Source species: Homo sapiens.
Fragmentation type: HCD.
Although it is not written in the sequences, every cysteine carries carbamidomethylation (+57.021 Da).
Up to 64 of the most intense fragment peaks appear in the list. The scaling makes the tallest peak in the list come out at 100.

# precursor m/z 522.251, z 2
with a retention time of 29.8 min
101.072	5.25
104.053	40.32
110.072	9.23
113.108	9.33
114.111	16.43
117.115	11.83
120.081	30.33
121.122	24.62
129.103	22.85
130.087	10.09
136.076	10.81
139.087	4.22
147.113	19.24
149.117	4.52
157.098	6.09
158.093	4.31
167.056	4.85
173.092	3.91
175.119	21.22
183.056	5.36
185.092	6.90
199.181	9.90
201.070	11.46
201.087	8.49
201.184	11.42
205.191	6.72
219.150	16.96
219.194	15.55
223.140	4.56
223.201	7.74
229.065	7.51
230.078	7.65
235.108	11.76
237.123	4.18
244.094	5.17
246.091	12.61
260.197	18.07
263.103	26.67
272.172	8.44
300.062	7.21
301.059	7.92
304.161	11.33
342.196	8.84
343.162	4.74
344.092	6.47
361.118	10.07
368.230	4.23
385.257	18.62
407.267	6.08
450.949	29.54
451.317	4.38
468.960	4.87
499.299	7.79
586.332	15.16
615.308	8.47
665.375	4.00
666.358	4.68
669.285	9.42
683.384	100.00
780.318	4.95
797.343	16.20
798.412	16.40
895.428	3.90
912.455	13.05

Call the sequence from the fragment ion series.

The precursor has m/z 522.251 and charge 2+, which gives a neutral mass of 1042.487 Da.

Stepping through the y ions from the C-terminus, beginning from water plus a proton (19.018):
y1 175.119: +156.101 = R
y3 385.257: +210.138 = possibly L/I + P
y4 499.299: +114.042 = N
y5 586.332: +87.033 = S
y6 683.384: +97.052 = P
y7 798.412: +115.028 = D
y8 912.455: +114.043 = N
Step from the last y ion to MH+: 131.04 = M

b series read N-terminus first; origin at a proton (1.007):
b2 246.091: +245.084 = possibly M + N
b3 361.118: +115.027 = D

These singly charged ions give only part of the sequence: MNDPSN[210.138 Da]R.

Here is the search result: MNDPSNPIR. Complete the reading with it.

210.138 = PI (calculated 210.137)
The whole peptide comes to 1042.487 Da, against 1042.487 measured.

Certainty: 99%
Assignments:
104.053: M immonium
158.093: y1-NH3
175.119: y1
229.065: b2-NH3
246.091: b2
342.196: y6 2+
344.092: b3-NH3
361.118: b3
368.230: y3-NH3
385.257: y3
499.299: y4
586.332: y5
665.375: y6-H2O
666.358: y6-NH3
683.384: y6
798.412: y7
895.428: y8-NH3
912.455: y8